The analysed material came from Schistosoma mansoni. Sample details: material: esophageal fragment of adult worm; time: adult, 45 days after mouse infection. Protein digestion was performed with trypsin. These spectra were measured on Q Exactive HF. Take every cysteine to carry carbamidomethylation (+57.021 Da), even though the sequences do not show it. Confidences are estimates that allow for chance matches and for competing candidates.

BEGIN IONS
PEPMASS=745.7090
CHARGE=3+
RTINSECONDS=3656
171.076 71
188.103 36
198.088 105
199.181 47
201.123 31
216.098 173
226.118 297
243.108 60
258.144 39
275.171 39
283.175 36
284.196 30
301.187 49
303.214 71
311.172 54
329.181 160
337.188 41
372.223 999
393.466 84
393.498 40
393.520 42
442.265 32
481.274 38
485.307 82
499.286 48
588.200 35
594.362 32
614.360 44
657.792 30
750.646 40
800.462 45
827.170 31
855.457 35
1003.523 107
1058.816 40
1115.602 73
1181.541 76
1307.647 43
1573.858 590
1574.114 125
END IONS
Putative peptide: NTLIGINQSLDDSDTYIPQK, probability 0.90
Mods: none
Chemical formula: C96H155N25O36
Monoisotopic mass: 2234.1067 Da
Precursor mass error: -0.7 ppm
Bond coverage: 7 of 19
Neutral mass: 2234.105 Da
Residues whose order the peaks leave open: N1-T2, I6-Y16, Q19-K20
Fragment assignments: y2 (275.171) | y3 (372.223) | y4 (485.307) | b2 (216.098) | b3 (329.181) | b4 (442.265) | b5 (499.286) | y2-NH3 (258.144) | b2-H2O (198.088) | b3-H2O (311.172) | b5-H2O (481.274) | b6-H2O (594.362) | a2 (188.103) | a3 (301.187) | internal SL (201.123) | internal PQ (226.118) | internal NQ (243.108) | internal LIG (284.196)